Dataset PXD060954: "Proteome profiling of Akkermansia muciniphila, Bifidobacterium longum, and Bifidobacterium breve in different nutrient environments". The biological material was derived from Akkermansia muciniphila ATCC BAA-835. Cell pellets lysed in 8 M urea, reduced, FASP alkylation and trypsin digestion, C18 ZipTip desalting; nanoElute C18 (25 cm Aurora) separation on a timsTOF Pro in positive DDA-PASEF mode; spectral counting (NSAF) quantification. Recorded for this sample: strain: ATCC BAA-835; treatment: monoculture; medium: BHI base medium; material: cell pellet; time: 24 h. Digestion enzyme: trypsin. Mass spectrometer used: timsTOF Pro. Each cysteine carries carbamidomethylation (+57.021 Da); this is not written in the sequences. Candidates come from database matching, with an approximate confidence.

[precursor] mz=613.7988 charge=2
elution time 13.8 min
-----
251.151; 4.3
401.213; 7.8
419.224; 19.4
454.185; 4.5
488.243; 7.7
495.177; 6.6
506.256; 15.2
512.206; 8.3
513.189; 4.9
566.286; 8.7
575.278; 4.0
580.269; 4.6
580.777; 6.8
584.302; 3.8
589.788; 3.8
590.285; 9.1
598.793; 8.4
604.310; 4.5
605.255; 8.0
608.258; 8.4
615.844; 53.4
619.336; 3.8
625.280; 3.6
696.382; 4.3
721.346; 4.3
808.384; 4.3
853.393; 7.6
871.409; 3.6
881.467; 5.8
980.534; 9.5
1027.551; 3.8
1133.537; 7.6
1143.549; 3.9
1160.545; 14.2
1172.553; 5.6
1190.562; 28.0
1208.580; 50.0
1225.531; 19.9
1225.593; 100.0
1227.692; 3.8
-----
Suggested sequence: QNIDLISSANK, carrying an aluminium ion in place of three protons (+23.958 Da) at an undetermined site [highly likely]
Protein: Uncharacterized protein (Amuc_1213, B2URF3); Residues: 33-43; Observed mass: 1225.583 Da
Peak annotations: {"419.224": "y_4", "506.256": "y_5", "619.336": "y_6", "871.409": "y_8", "495.177": "b_4", "608.258": "b_5", "721.346": "b_6", "808.384": "b_7", "401.213": "y_4-H2O", "488.243": "y_5-H2O", "853.393": "y_8-H2O", "580.269": "a_5"}